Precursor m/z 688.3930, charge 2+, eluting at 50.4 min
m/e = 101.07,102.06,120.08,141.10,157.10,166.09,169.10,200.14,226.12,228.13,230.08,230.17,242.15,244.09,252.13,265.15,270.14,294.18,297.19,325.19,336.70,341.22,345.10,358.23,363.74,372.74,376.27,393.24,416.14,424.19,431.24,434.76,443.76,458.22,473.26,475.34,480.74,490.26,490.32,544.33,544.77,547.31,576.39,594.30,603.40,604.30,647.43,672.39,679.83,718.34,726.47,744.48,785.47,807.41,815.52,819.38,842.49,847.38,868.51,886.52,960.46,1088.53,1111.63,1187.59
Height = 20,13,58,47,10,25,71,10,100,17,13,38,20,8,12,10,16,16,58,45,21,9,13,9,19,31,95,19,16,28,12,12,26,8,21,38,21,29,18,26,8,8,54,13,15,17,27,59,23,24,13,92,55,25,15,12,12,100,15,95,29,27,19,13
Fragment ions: immonium Q 101.07 | immonium F 120.08 | y1 166.09 | internal PAG 226.12 | internal AGV 228.13 | cleaved tag 230.17 | internal TPA-H2O 252.13 | y2 265.15 | internal TPA 270.14 | internal PAGV 325.19 | b2 431.24 | y5 490.26 | b3 544.33 | b4 672.39 | b5 785.47 | b6-H2O 868.51 | b6 886.52 | b9 1111.63
What it could be: {"[TMT6plex]-SNIQLTPAGVF": 0.99}
Calculated monoisotopic mass: 1374.7710 Da

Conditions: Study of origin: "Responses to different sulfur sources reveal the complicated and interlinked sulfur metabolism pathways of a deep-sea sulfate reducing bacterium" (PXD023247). The sample material stems from Oceanidesulfovibrio marinus. Recorded for this sample: run type: fraction series; strain: CS1; material: cells. The digest was prepared with trypsin. Instrument used: Q Exactive Plus. Fragmentation used: HCD.